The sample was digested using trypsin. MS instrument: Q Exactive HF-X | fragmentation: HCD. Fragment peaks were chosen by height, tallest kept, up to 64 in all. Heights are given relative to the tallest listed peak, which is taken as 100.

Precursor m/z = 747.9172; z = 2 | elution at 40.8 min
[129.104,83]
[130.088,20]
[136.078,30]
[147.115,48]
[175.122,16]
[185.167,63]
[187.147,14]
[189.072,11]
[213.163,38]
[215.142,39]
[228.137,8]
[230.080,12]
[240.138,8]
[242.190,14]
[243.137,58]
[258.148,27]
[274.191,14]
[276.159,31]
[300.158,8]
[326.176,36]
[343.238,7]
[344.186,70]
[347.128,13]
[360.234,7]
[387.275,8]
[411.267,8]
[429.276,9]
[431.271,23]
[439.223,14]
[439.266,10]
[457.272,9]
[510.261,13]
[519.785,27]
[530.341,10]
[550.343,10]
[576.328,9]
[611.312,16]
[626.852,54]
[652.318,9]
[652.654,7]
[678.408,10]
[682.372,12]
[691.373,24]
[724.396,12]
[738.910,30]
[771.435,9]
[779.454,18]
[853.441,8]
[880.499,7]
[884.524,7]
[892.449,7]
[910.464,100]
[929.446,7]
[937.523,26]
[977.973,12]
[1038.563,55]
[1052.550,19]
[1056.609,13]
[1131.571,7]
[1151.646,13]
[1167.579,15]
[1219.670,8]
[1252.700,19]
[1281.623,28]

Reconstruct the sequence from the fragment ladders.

For the precursor at m/z 747.9172 in charge state 2+, the neutral mass is 1493.820 Da.

For the y series, read from the C-terminus and start from water plus a proton (19.018):
y1 147.115: +128.097 = K
y2 276.159: +129.044 = E
y3 439.223: +163.064 = Y
y4 510.261: +71.038 = A
y5 611.312: +101.051 = T
y6 724.396: +113.084 = L/I
y7 853.441: +129.045 = E
y8 910.464: +57.023 = G
y9 1038.563: +128.099 = K
y10 1151.646: +113.083 = L/I
y11 1252.700: +101.054 = T
Interval from the last y ion to the full peptide (MH+): 242.13 = a gap (could be E + L/I, or K + N, in either order)

b ions read from the N-terminal end; the starting point is a proton (1.007):
b2 243.137: +242.130 = a gap (could be E + L/I, or K + N, in either order)
b3 344.186: +101.049 = T
b4 457.272: +113.086 = L/I
b ion 771.435: +314.163 = a gap (could be K + W, in either order)
b ion 884.524: +113.089 = L/I
b ion 1056.609: +172.085 = a gap (could be A + T, in either order)
b ion 1219.670: +163.061 = Y
Last b ion to whole peptide (MH+, less water): 257.15 = a gap (could be E + K, or R + T, in either order)

What the steps support is <242.130>TLKGELTAYEK; they leave the rest open. Mass does not tell L from I, so L stands for either.

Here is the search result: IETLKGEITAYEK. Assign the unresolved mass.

242.130 Da is IE, whose residues add up to 242.127.
Whole peptide: calculated 1493.798 Da, measured 1493.820.

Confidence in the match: 0.99
Peak labels: 910.464 -> y8, 129.104 -> y1-18, 344.186 -> b3, 243.137 -> b2, 1038.563 -> y9, 626.852 -> y11^2+, 147.115 -> y1, 215.142 -> a2, 326.176 -> b3-18, 276.159 -> y2, 136.078 -> Y immonium, 738.910 -> prec-18^2+, 519.785 -> y9^2+, 258.148 -> y2-18, 691.373 -> y12^2+, 130.088 -> y1-17, 1252.700 -> y11, 611.312 -> y5, 242.190 -> int(LK), 439.223 -> y3, 1151.646 -> y10, 1056.609 -> b10, 510.261 -> y4, 724.396 -> y6, 682.372 -> y12-18^2+, 439.266 -> b4-18, 576.328 -> y10^2+, 771.435 -> b7, 429.276 -> a4, 457.272 -> b4, 853.441 -> y7, 1219.670 -> b11, 300.158 -> int(GEI), 892.449 -> y8-18, 884.524 -> b8, 343.238 -> int(TLK)
Looks chimeric with: VLNDDGTTQYIVR, charge 2, m/z 747.40; its peaks: 175.122 -> y1, 213.163 -> b2, 274.191 -> y2, 387.275 -> y3, 550.343 -> y4, 678.408 -> y5, 779.454 -> y6, 880.499 -> y7, 937.523 -> y8, 1052.550 -> y9, 1167.579 -> y10, 1281.623 -> y11